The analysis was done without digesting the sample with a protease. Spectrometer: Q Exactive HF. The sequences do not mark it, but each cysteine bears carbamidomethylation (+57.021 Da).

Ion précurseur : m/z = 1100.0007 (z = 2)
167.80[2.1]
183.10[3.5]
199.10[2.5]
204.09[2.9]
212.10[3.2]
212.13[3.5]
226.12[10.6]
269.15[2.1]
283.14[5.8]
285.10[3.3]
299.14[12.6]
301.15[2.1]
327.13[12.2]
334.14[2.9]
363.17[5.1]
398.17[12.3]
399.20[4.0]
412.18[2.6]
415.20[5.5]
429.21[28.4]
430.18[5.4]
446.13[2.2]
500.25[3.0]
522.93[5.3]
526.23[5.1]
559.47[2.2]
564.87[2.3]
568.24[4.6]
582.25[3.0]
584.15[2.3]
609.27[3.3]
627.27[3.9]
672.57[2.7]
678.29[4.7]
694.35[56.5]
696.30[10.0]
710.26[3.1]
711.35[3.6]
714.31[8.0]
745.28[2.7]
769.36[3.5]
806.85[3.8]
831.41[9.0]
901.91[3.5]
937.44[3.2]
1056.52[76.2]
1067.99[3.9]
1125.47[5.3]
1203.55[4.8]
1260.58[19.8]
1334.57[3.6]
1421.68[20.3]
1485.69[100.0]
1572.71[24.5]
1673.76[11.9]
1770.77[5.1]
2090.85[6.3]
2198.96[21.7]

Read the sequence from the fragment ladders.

The precursor appears at m/z 1100.0007 with charge 2+; its neutral mass is 2197.987 Da.

y ladder, starting at 19.018 for water plus a proton, read from the C-terminus:
y(n) 429.21: +410.19 = a gap of unknown composition
y(n) 500.25: +71.04 = A
y(n) 694.35: +194.10 = possibly G + H, or P + P (order not shown)
y(n) 831.41: +137.06 = H
y(n) 1056.52: +225.11 = possibly P + Q (order not shown)
y(n) 1203.55: +147.03 = M(+15.99)
y(n) 1260.58: +57.03 = G
y(n) 1485.69: +225.11 = possibly P + Q (order not shown)
y(n) 1572.71: +87.02 = S
y(n) 1673.76: +101.05 = T
Gap from the last y ion to MH+: 525.23 = a gap of unknown composition

Here is the b series, read from the N-terminus and starting from a proton (1.007):
b2 327.13: +326.12 = a mass that would fit Y + Y
b3 398.17: +71.04 = A
b4 526.23: +128.06 = Q
b5 627.27: +101.04 = T
b6 714.31: +87.04 = S
b(n) 1770.77: +1056.46 = a gap of unknown composition
MH+ minus water minus the last b ion: 410.21 = a gap of unknown composition

Combined: [326.12 Da]AQTS[225.11 Da]GM(ox)[225.11 Da]H[194.10 Da]A[410.19 Da]. These steps give only the mass of each gap.

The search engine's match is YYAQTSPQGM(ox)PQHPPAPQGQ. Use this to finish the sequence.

326.12: YY, 326.127 by calculation
225.11: PQ, 225.111 by calculation
225.11: PQ, 225.111 by calculation
194.10: PP, 194.106 by calculation
410.19: PQGQ, 410.191 by calculation
The whole peptide comes to 2197.985 Da, against 2197.987 measured.

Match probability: 99%
Marked peaks:
* 1485.69 = y14+
* 1056.52 = y10+
* 694.35 = y7+
* 429.21 = y4+
* 1572.71 = y15+
* 1260.58 = y12+
* 299.14 = a2+
* 398.17 = b3+
* 327.13 = b2+
* 1673.76 = y16+
* 226.12 = PQ internal
* 696.30 = b6-H2O+
* 831.41 = y8+
* 714.31 = b6+
* 283.14 = PQG internal
* 430.18 = PQGM(ox) internal
* 1125.47 = b10-H2O+
* 363.17 = YAQ internal
* 526.23 = b4+
* 1770.77 = b16+
* 1203.55 = y11+
* 627.27 = b5+
* 1067.99 = precursor-CH4SO++
* 609.27 = b5-H2O+
* 500.25 = y5+
* 412.18 = y4-NH3+
* 301.15 = AQT internal